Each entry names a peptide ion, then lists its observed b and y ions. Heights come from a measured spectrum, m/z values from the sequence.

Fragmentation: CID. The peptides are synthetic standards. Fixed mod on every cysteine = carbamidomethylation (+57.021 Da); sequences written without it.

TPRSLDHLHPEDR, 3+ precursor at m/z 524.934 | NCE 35
175.119; I=70 = y1
199.108; I=30 = b2
258.624; I=20 = y4^2
290.146; I=110 = y2
327.154; I=140 = y5^2
383.696; I=50 = y6^2
404.209; I=140 = b7^2
419.188; I=20 = y3
442.241; I=20 = b4
452.225; I=330 = y7^2
460.751; I=140 = b8^2
509.739; I=70 = y8^2
516.241; I=999 = y4
529.281; I=30 = b9^2
566.281; I=30 = y9^2
577.807; I=10 = b10^2
609.797; I=30 = y10^2
642.328; I=150 = b11^2
653.300; I=190 = y5
670.352; I=260 = b6
687.847; I=20 = y11^2
699.842; I=130 = b12^2
766.384; I=20 = y6
807.411; I=60 = b7
903.443; I=30 = y7
920.495; I=150 = b8

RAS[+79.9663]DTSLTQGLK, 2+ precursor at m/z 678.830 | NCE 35
228.146; I=260 = b2
260.197; I=70 = y2
317.218; I=110 = y3
330.208; I=30 = y6^2
349.629; I=130 = b6^2
373.724; I=30 = y7^2
395.144; I=60 = b3
406.171; I=30 = b7^2
424.248; I=10 = y8^2
445.277; I=110 = y4
456.695; I=90 = b8^2
510.171; I=559 = b4
546.325; I=340 = y5
549.235; I=160 = b10^2
565.260; I=180 = y10^2
600.779; I=150 = y11^2
605.777; I=190 = b11^2
611.219; I=390 = b5
659.409; I=509 = y6
698.250; I=30 = b6
746.441; I=210 = y7
811.335; I=110 = b7
847.488; I=999 = y8
912.382; I=60 = b8
962.515; I=480 = y9
1040.441; I=60 = b9
1097.462; I=110 = b10
1129.514; I=230 = y10
1200.551; I=30 = y11
1210.546; I=170 = b11

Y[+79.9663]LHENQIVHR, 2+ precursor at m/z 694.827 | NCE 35
312.178; I=140 = y2
326.698; I=10 = y5^2
357.121; I=50 = b2
411.246; I=180 = y3
433.166; I=20 = b6^2
448.241; I=50 = y7^2
489.708; I=20 = b7^2
494.180; I=210 = b3
516.770; I=999 = y8^2
524.330; I=110 = y4
539.242; I=20 = b8^2
573.312; I=70 = y9^2
607.771; I=30 = b9^2
623.223; I=310 = b4
652.389; I=180 = y5
737.265; I=80 = b5
766.432; I=370 = y6
865.324; I=160 = b6
895.474; I=430 = y7
978.408; I=200 = b7
1032.533; I=80 = y8
1077.476; I=230 = b8
1214.535; I=140 = b9